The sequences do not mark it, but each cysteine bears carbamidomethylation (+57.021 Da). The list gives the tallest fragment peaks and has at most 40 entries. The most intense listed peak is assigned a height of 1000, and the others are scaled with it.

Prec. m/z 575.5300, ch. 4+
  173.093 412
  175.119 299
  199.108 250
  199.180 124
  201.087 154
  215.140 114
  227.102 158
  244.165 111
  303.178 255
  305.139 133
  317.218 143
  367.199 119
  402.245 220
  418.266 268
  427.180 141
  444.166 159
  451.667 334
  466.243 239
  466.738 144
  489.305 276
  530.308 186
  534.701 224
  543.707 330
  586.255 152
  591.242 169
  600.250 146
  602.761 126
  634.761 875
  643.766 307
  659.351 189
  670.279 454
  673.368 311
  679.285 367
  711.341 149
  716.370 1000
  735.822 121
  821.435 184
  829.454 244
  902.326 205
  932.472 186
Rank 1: DRM(+15.99)DHCAPSLSALIGEQVGAR [0.99]
PTMs: oxidation on M3 | Chemical formula: C93H155N31O33S2 | Calculated mass: 2298.0845 Da | Intensity explained: 61% | Source protein: Nucleolar protein 56 (nol-56, Q21276) | Position in protein: 293-313 | Species: Caenorhabditis elegans | Neutral mass: 2298.091 Da
Peak identities:
  173.093 412 "?"
  175.119 299 "y1"
  199.108 250 "?"
  199.180 124 "?"
  201.087 154 "b3-H2O++"
  215.140 114 "?"
  227.102 158 "?"
  244.165 111 "?"
  303.178 255 "y3"
  305.139 133 "?"
  317.218 143 "?"
  367.199 119 "?"
  402.245 220 "y4"
  418.266 268 "?"
  427.180 141 "?"
  444.166 159 "?"
  451.667 334 "b7++"
  466.243 239 "?"
  466.738 144 "?"
  489.305 276 "?"
  530.308 186 "y5"
  534.701 224 "b9-H2O++"
  543.707 330 "b9++"
  586.255 152 "?"
  591.242 169 "b10-H2O++"
  600.250 146 "b10++"
  602.761 126 "?"
  634.761 875 "b11-H2O++"
  643.766 307 "b11++"
  659.351 189 "y6"
  670.279 454 "b12-H2O++"
  673.368 311 "?"
  679.285 367 "b12++"
  711.341 149 "?"
  716.370 1000 "y7"
  735.822 121 "b13++"
  821.435 184 "?"
  829.454 244 "y8"
  902.326 205 "b7"
  932.472 186 "?"

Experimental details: The study's record names Caenorhabditis elegans and Homo sapiens. Peptides were produced with trypsin as the protease. MS instrument: Q Exactive HF | fragmentation: HCD.